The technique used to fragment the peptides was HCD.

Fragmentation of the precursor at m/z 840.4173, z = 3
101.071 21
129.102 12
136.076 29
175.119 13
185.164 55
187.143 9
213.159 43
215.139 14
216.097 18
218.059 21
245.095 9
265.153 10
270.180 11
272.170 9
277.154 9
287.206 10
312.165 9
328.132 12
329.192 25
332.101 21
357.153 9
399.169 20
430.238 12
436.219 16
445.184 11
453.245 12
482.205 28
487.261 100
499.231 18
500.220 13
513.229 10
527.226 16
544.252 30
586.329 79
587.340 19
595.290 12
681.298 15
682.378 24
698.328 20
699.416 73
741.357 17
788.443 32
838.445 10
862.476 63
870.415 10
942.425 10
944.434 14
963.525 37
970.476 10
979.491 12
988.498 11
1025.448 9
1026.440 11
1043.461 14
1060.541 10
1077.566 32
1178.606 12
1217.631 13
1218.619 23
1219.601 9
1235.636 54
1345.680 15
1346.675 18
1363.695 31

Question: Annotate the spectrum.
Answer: 101.071 = imm. Q | 136.076 = imm. Y | 175.119 = y1 | 185.164 = a2 | 187.143 = internal TL-CO | 213.159 = b2 | 215.139 = internal TL | 216.097 = internal TN | 218.059 = internal GC[+57.0215] | 245.095 = internal PM[+15.9949] | 270.180 = b3 | 272.170 = y2 | 277.154 = internal YL | 312.165 = y3-NH3 | 329.192 = y3 | 332.101 = internal GC[+57.0215]N | 399.169 = internal PGPM[+15.9949] | 430.238 = y4 | 445.184 = internal LGC[+57.0215]N | 487.261 = y5 | 500.220 = internal PGPM[+15.9949]T | 527.226 = b5-NH3 | 544.252 = b5 | 586.329 = y6 | 681.298 = b7-NH3 | 698.328 = b7 | 699.416 = y7 | 862.476 = y8 | 963.525 = y9 | 979.491 = y19-H2O++ | 988.498 = y19++ | 1025.448 = b10-H2O | 1026.440 = b10-NH3 | 1043.461 = b10 | 1060.541 = y10-NH3 | 1077.566 = y10 | 1178.606 = y11 | 1217.631 = y12-H2O | 1218.619 = y12-NH3 | 1235.636 = y12 | 1345.680 = y13-H2O | 1346.675 = y13-NH3 | 1363.695 = y13

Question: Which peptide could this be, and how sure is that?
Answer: VLGC[+57.0215]NPGPM[+15.9949]TLQGTNTYLVGTGPR
Estimated probability: 0.99
Other contenders: none

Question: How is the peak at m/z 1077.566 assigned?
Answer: The peak at m/z 1077.566 comes from y10, that is, the last 10 residues (NTYLVGTGPR), charge 1+.

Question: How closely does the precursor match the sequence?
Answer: Against the calculated m/z of 840.4176, the error is -0.3 ppm.